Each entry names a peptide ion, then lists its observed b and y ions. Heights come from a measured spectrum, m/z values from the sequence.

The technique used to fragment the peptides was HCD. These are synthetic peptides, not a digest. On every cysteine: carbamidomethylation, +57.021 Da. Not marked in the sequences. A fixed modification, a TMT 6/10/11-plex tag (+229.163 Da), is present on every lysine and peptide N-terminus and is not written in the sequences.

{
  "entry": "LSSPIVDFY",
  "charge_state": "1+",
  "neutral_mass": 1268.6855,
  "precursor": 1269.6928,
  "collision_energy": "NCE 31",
  "mass_to_charge": [329.150, 343.254, 430.286, 517.318, 543.245, 614.371, 727.455, 753.382, 826.524, 840.414, 941.551, 1088.619],
  "y": [40, 340, 400, 790, 10, 50, 740, 90, 420, 10, 1000, 170],
  "label": ["y2", "b1", "b2", "b3", "y4", "b4", "b5", "y6", "b6", "y7", "b7", "b8"]
}

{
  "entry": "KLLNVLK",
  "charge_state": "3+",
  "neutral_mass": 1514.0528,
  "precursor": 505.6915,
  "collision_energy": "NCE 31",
  "mass_to_charge": [294.218, 294.718, 350.760, 376.276, 407.302, 464.323, 464.823, 489.360, 513.857, 570.399, 587.428, 588.428, 700.512, 702.471, 813.596, 815.555, 927.639, 928.639, 1026.708, 1139.792],
  "y": [210, 40, 540, 380, 1000, 870, 350, 690, 700, 390, 60, 270, 40, 690, 40, 180, 60, 130, 50, 40],
  "label": ["b1(2+)", "y3(2+)", "b2(2+)", "y1", "b3(2+)", "b4(2+)", "y6(2+)", "y2", "b5(2+)", "b6(2+)", "b1", "y3", "b2", "y4", "b3", "y5", "b4", "y6", "b5", "b6"]
}

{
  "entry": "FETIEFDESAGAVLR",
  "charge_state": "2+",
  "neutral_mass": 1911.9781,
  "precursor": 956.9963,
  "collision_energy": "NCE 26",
  "mass_to_charge": [175.119, 377.239, 506.281, 586.367, 607.329, 673.399, 720.413, 802.442, 849.456, 917.469, 996.524, 1064.537, 1111.551, 1193.580, 1240.594, 1306.664, 1407.711, 1536.754, 1738.874],
  "y": [260, 170, 350, 50, 170, 290, 300, 1000, 370, 70, 170, 350, 700, 290, 200, 90, 280, 210, 80],
  "label": ["y1", "b1", "b2", "y6", "b3", "y7", "b4", "y8", "b5", "y9", "b6", "y10", "b7", "y11", "b8", "y12", "y13", "y14", "b14"]
}

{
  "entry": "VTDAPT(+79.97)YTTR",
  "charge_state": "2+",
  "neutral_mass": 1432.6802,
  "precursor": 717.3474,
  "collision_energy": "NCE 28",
  "mass_to_charge": [175.119, 276.167, 329.239, 377.214, 430.286, 540.278, 545.313, 616.350, 818.344, 889.382, 1105.456],
  "y": [140, 60, 220, 90, 60, 310, 1000, 210, 20, 80, 20],
  "label": ["y1", "y2", "b1", "y3", "b2", "y4", "b3", "b4", "y6", "y7", "y9"]
}

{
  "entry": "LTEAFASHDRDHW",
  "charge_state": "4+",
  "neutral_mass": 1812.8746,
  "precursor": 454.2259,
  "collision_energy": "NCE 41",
  "mass_to_charge": [205.097, 342.156, 343.254, 433.189, 444.302, 457.183, 476.705, 512.223, 573.345, 585.757, 613.284, 644.382, 728.311, 865.370, 952.402, 1023.439],
  "y": [110, 130, 770, 180, 750, 20, 170, 150, 1000, 50, 120, 300, 170, 70, 80, 40],
  "label": ["y1", "y2", "b1", "y6(2+)", "b2", "y3", "y7(2+)", "y8(2+)", "b3", "y9(2+)", "y4", "b4", "y5", "y6", "y7", "y8"]
}

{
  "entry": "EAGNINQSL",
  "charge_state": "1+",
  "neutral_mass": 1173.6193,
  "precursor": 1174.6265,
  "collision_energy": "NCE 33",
  "mass_to_charge": [359.213, 430.250, 461.235, 487.271, 601.314, 714.398, 816.421, 828.441, 956.500, 1043.532],
  "y": [370, 260, 10, 190, 1000, 460, 30, 430, 340, 150],
  "label": ["b1", "b2", "y4", "b3", "b4", "b5", "y8", "b6", "b7", "b8"]
}

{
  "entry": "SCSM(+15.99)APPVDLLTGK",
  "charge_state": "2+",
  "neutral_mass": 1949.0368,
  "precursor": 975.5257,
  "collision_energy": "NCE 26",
  "mass_to_charge": [317.202, 376.276, 433.297, 477.233, 534.345, 564.265, 584.861, 647.429, 711.300, 760.513, 782.337, 875.540, 879.390, 1071.661, 1075.511, 1168.714, 1190.538, 1239.751, 1303.622, 1386.786, 1416.706, 1473.818, 1517.754, 1574.776],
  "y": [120, 370, 310, 130, 310, 100, 130, 120, 230, 670, 890, 170, 50, 170, 70, 1000, 360, 180, 60, 30, 100, 40, 70, 40],
  "label": ["b1", "y1", "y2", "b2", "y3", "b3", "y9(2+)", "y4", "b4", "y5", "b5", "y6", "b6", "y8", "b8", "y9", "b9", "y10", "b10", "y11", "b11", "y12", "b12", "b13"]
}

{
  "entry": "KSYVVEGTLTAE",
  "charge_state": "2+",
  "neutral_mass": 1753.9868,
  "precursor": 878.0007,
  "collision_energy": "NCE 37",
  "mass_to_charge": [148.060, 219.098, 320.145, 582.855, 587.428, 611.366, 661.890, 674.460, 718.432, 768.956, 837.523, 936.592, 1035.660, 1164.703, 1221.724, 1322.772, 1435.856],
  "y": [130, 120, 30, 750, 170, 1000, 990, 100, 160, 70, 270, 400, 240, 180, 170, 160, 20],
  "label": ["y1", "y2", "y3", "b6(2+)", "b1", "b7(2+)", "b8(2+)", "b2", "b9(2+)", "b10(2+)", "b3", "b4", "b5", "b6", "b7", "b8", "b9"]
}

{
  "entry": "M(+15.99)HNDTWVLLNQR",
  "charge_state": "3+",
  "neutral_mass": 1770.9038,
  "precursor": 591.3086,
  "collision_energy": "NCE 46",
  "mass_to_charge": [175.119, 257.636, 303.178, 314.657, 372.171, 377.206, 417.220, 422.695, 514.265, 530.305, 628.307, 643.389, 735.374, 742.457, 743.334, 844.382, 928.536, 1029.584],
  "y": [740, 190, 190, 360, 860, 360, 340, 120, 280, 750, 50, 1000, 60, 680, 140, 80, 190, 70],
  "label": ["y1", "b2(2+)", "y2", "b3(2+)", "b4(2+)", "b1", "y3", "b5(2+)", "b2", "y4", "b3", "y5", "b10(2+)", "y6", "b4", "b5", "y7", "y8"]
}

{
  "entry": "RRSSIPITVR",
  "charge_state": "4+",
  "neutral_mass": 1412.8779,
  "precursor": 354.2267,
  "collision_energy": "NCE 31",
  "mass_to_charge": [175.119, 210.473, 239.484, 271.690, 274.187, 277.178, 293.190, 309.529, 315.206, 358.722, 375.235, 415.264, 463.790, 488.319, 520.332, 585.372, 716.436],
  "y": [330, 40, 360, 20, 160, 90, 30, 280, 20, 440, 1000, 470, 70, 250, 20, 130, 30],
  "label": ["y1", "b3(3+)", "b4(3+)", "b2(2+)", "y2", "b5(3+)", "y5(2+)", "b6(3+)", "b3(2+)", "b4(2+)", "y3", "b5(2+)", "b6(2+)", "y4", "b7(2+)", "y5", "b4"]
}

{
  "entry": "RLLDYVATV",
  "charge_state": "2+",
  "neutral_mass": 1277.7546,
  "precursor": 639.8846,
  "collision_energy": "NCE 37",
  "mass_to_charge": [118.086, 219.134, 290.171, 364.237, 386.271, 445.768, 495.303, 530.821, 581.345, 612.439, 727.466, 890.530, 989.598, 1060.635],
  "y": [50, 240, 20, 1000, 30, 420, 470, 400, 90, 20, 250, 170, 110, 90],
  "label": ["y1", "y2", "y3", "b4(2+)", "b1", "b5(2+)", "b6(2+)", "b7(2+)", "b8(2+)", "b3", "b4", "b5", "b6", "b7"]
}

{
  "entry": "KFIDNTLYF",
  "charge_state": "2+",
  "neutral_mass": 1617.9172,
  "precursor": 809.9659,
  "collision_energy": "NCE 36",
  "mass_to_charge": [166.086, 329.150, 481.807, 538.829, 587.428, 589.353, 645.895, 727.426, 734.497, 847.581, 962.608, 1076.651, 1177.698, 1290.782],
  "y": [30, 100, 810, 700, 100, 1000, 270, 30, 50, 30, 90, 90, 70, 30],
  "label": ["y1", "y2", "b4(2+)", "b5(2+)", "b1", "b6(2+)", "b7(2+)", "b8(2+)", "b2", "b3", "b4", "b5", "b6", "b7"]
}

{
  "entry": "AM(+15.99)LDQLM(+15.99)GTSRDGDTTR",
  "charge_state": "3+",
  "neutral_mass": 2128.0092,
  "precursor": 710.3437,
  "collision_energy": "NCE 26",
  "mass_to_charge": [175.119, 276.167, 301.207, 377.214, 410.699, 448.243, 454.215, 492.241, 504.739, 533.250, 549.263, 663.309, 664.290, 676.354, 784.852, 790.884, 804.412, 876.908, 917.496, 977.956],
  "y": [532, 78, 247, 1000, 78, 117, 130, 26, 26, 91, 779, 26, 273, 208, 13, 52, 208, 52, 52, 26],
  "label": ["y1", "y2", "b1", "y3", "y7(2+)", "b2", "y8(2+)", "y4", "y9(2+)", "y10(2+)", "y5", "y12(2+)", "y6", "b4", "y14(2+)", "b12(2+)", "b5", "b14(2+)", "b6", "b16(2+)"]
}